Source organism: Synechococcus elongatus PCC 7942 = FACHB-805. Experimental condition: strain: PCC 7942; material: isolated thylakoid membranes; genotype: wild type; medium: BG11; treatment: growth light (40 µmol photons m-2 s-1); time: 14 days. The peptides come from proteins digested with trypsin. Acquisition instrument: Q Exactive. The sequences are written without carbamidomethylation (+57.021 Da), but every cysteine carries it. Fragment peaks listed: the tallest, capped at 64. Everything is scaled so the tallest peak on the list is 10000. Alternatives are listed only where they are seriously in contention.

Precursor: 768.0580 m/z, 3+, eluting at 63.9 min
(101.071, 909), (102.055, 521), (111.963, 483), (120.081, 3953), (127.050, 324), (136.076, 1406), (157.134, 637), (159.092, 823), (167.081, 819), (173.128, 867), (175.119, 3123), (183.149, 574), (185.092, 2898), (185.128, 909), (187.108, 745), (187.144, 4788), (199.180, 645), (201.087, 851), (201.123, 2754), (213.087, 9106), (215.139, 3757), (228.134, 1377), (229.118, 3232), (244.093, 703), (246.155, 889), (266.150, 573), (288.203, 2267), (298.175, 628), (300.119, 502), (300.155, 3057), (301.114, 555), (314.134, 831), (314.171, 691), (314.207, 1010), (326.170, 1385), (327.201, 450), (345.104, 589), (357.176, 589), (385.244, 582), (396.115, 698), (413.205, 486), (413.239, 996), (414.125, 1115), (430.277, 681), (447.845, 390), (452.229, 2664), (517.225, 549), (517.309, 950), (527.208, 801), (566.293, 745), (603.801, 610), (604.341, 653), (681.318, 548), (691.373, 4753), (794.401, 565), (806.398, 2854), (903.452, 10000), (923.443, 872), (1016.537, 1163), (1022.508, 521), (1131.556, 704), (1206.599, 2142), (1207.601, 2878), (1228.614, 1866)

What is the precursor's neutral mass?
Taking the proton mass 1.00728 off the m/z and then multiplying by 3 gives 2301.152 Da.

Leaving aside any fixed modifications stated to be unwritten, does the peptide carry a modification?
The answer is no.

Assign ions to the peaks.
175.12	y1
246.16	y2
430.28	y4
517.31	y5
604.34	y6
691.37	y7
806.40	y8
903.45	y9
452.23	y9++
1016.54	y10
1131.56	y11
1228.61	y12
229.12	b2
300.16	b3
413.24	b4
201.12	a2
385.24	a4
157.13	internal AL-CO
185.09	internal PD-CO
185.13	internal AL
201.09	internal EA
213.09	internal PD
244.09	internal DQ
300.12	internal PDS
301.11	internal DQG
314.13	internal TPD
314.17	internal EAL
326.17	internal PDL
357.18	internal LDQ
413.21	internal LPDS
101.07	imm Q
102.06	imm E
120.08	imm F

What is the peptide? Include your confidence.
- VEALLDQGFTPDLPDSSSAIAR 99%

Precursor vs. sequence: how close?
The m/z calculates to 768.0569, so the error is +1.4 ppm.

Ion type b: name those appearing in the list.
b2, b3 and b4.